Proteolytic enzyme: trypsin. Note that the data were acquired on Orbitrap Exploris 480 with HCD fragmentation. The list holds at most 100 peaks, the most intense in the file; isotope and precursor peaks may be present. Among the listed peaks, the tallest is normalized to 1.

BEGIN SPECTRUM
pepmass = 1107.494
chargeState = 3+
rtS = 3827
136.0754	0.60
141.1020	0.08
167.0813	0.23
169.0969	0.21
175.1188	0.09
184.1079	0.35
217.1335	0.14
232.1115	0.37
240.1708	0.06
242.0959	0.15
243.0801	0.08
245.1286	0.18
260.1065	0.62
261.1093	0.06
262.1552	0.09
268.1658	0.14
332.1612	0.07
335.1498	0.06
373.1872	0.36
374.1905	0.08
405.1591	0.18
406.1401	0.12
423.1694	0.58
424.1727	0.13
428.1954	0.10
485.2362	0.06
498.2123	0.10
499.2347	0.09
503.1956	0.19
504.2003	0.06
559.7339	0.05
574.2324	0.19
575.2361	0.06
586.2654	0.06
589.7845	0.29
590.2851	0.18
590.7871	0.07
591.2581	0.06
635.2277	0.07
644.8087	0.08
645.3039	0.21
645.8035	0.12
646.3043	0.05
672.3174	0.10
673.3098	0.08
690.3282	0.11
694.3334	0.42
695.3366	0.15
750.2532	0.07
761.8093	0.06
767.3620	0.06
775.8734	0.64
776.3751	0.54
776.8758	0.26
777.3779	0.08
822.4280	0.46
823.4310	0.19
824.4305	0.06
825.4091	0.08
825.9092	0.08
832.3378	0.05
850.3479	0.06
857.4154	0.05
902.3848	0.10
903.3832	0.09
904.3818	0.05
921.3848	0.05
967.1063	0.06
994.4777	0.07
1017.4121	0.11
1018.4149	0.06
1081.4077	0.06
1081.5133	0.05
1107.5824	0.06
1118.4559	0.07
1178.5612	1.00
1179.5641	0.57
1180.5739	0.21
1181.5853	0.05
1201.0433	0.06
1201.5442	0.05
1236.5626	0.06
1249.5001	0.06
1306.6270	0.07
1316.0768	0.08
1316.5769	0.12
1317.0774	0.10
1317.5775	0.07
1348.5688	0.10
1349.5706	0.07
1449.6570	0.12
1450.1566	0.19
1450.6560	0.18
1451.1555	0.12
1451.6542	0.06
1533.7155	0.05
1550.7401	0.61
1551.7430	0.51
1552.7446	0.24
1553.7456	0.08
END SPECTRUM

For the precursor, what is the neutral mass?
The neutral mass is 3319.460 Da, from (m/z − 1.00728) × 3.

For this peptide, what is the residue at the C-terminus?
R, arginine.

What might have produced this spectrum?
1. QMYPAVC[Carbamidomethyl]ASC[Carbamidomethyl]GVDTMVPFQPSGDKPVYC[Carbamidomethyl]R | 99%

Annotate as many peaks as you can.
y1 (175.1188) | y2 (335.1498) | y3 (498.2123) | y5 (694.3334) | y6 (822.4280) | y8 (994.4777) | y9 (1081.5133) | y10 (1178.5612) | y10(2+) (589.7845) | y11 (1306.6270) | y13 (1550.7401) | y13(2+) (775.8734) | y14(2+) (825.4091) | y23(2+) (1316.0768) | y26(2+) (1449.6570) | b2 (260.1065) | b3 (423.1694) | b5 (591.2581) | b6 (690.3282) | y11-18(2+) (644.8087) | y11-17(2+) (645.3039) | y13-17 (1533.7155) | y13-17(2+) (767.3620) | b2-18 (242.0959) | b2-17 (243.0801) | b3-18 (405.1591) | b3-17 (406.1401) | b4-17 (503.1956) | b5-17 (574.2324) | b6-18 (672.3174) | a2 (232.1115) | int(PA-28) (141.1020) | int(PA) (169.0969) | int(PF-28) (217.1335) | int(PF) (245.1286) | int(PAV) (268.1658) | int(YPA) (332.1612) | int(PFQ) (373.1872) | int(PAVC[Carbamidomethyl]) (428.1954) | int(PSGDK) (485.2362) | int(PAVC[Carbamidomethyl]A) (499.2347) | int(PAVC[Carbamidomethyl]AS) (586.2654) | immonium Y (136.0754) | b2 13C (261.1093) | int(PFQ) 13C (374.1905) | b3 13C (424.1727) | b4-17 13C (504.2003) | b5-17 13C (575.2361) | y10(2+) 13C (590.2851) | y10(2+) 13C2 (590.7871) | y11-17(2+) 13C (645.8035) | y11-17(2+) 13C2 (646.3043) | y5 13C (695.3366) | y13(2+) 13C (776.3751) | y13(2+) 13C2 (776.8758) | y13(2+) 13C3 (777.3779) | y6 13C (823.4310) | y6 13C2 (824.4305) | y14(2+) 13C (825.9092) | y10 13C (1179.5641) | y10 13C2 (1180.5739) | y10 13C3 (1181.5853) | y23(2+) 13C (1316.5769) | y23(2+) 13C2 (1317.0774) | y23(2+) 13C3 (1317.5775) | y26(2+) 13C (1450.1566) | y26(2+) 13C2 (1450.6560) | y26(2+) 13C3 (1451.1555) | y13 13C (1551.7430) | y13 13C2 (1552.7446) | y13 13C3 (1553.7456)

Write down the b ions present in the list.
b2, b3, b5 and b6.

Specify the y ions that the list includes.
y1, y2, y3, y5, y6, y8, y9, y10, y11, y13, y14, y23 and y26.

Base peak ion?
The annotation at m/z 1178.5612 is y10, which stands for the last 10 residues (PSGDKPVYCR), charge 1+.

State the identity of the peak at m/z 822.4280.
The peak at m/z 822.4280 belongs to y6, i.e. the last 6 residues (KPVYCR), charge 1+.